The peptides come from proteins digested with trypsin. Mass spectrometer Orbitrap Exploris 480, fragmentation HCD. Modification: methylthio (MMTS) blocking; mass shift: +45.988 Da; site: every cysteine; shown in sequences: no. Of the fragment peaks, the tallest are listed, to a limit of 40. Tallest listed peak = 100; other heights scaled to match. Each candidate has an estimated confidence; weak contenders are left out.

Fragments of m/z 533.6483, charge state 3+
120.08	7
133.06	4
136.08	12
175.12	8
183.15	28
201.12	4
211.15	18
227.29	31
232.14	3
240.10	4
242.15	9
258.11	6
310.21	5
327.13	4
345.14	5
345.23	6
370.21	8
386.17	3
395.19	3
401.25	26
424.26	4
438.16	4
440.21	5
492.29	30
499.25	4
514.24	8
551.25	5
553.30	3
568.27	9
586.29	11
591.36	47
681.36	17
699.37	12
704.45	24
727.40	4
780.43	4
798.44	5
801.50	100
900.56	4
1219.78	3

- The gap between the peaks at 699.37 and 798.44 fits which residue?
  Spacing 99.07 -> valine (V), residue mass 99.07.

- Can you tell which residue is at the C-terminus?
  Arginine, R.

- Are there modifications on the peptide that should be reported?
  No, nothing to report.

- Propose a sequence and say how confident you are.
  LQQESIVPLVFGLR
Estimated confidence: very strong

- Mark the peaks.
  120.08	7 immonium F
133.06	4 unassigned
136.08	12 unassigned
175.12	8 y1
183.15	28 int PL-CO
201.12	4 int SI
211.15	18 int PL
227.29	31 unassigned
232.14	3 unassigned
240.10	4 int QE-H2O
242.15	9 b2
258.11	6 int QE
310.21	5 int IVP
327.13	4 int QES-H2O
345.14	5 int QES
345.23	6 y3
370.21	8 b3
386.17	3 int QQE
395.19	3 unassigned
401.25	26 y7++
424.26	4 unassigned
438.16	4 unassigned
440.21	5 unassigned
492.29	30 y4
499.25	4 b4
514.24	8 unassigned
551.25	5 unassigned
553.30	3 unassigned
568.27	9 b5-H2O
586.29	11 b5
591.36	47 y5
681.36	17 b6-H2O
699.37	12 b6
704.45	24 y6
727.40	4 unassigned
780.43	4 b7-H2O
798.44	5 b7
801.50	100 y7
900.56	4 y8
1219.78	3 unassigned